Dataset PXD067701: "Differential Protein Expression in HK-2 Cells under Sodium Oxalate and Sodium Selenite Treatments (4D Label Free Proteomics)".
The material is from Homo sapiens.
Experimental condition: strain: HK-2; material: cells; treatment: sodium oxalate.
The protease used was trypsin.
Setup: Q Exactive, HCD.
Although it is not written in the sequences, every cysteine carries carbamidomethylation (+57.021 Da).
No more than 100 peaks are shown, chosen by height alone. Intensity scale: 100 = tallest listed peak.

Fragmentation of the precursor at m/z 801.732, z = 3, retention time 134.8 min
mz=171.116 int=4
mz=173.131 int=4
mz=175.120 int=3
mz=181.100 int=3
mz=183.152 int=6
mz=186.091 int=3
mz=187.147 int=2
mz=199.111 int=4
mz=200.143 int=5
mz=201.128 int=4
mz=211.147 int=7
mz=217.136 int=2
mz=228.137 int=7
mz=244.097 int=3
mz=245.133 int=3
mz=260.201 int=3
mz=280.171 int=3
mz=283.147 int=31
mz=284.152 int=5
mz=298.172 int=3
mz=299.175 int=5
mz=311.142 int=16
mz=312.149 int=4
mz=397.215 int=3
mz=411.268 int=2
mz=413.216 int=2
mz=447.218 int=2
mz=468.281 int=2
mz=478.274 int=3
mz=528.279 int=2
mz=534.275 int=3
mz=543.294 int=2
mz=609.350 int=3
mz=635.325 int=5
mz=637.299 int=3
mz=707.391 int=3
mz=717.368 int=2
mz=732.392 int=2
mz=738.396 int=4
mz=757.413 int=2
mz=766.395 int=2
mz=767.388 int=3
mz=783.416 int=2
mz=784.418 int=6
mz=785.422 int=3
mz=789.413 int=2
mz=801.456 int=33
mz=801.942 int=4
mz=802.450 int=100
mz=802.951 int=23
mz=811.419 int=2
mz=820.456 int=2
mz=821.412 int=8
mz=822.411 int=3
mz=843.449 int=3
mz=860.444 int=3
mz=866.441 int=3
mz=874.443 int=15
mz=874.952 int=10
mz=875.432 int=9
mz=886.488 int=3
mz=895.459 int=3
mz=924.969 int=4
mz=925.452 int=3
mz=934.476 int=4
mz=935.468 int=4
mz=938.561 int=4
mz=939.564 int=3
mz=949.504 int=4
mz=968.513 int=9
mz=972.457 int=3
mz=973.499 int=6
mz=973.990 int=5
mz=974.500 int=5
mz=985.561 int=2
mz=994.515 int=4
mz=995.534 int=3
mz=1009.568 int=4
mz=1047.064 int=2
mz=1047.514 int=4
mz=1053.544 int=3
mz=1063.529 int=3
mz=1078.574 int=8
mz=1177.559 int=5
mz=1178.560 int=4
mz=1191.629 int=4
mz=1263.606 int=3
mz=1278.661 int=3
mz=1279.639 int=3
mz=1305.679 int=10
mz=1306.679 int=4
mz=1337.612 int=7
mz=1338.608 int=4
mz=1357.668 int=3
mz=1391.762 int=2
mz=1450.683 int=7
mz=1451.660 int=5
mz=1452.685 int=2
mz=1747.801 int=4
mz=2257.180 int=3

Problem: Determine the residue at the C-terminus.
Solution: K, that is, lysine.

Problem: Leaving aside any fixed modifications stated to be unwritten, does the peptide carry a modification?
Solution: The answer is no.

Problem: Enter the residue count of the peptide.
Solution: 19 residues.

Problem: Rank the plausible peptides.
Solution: FYFPTPTVLCNEIWTHSYK
Assignment confidence: near certain, 99%

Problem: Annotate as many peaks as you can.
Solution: 199.111 = y(3)^2; 283.147 = a(2); 284.152 = a(2)+i; 311.142 = b(2); 397.215 = y(3); 411.268 = int(PTVL); 534.275 = y(4); 635.325 = y(5); 766.395 = y(12)-H2O^2; 821.412 = y(6); 822.411 = y(6)+i; 874.443 = y(14)^2; 874.952 = y(14)^2+i; 924.969 = y(15)^2; 934.476 = y(7); 935.468 = b(8)-H2O; 973.499 = y(16)^2; 1047.514 = b(17)^2; 1063.529 = y(8); 1177.559 = y(9); 1178.560 = y(9)+i; 1337.612 = y(10); 1338.608 = y(10)+i; 1450.683 = y(11); 1451.660 = b(12)-H2O; 1452.685 = b(12)-NH3

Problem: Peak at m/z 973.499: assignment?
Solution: The peak at m/z 973.499 belongs to y(16)^2, i.e. the last 16 residues (PTPTVLCNEIWTHSYK), charge 2+.

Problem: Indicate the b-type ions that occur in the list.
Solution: b2 and b17.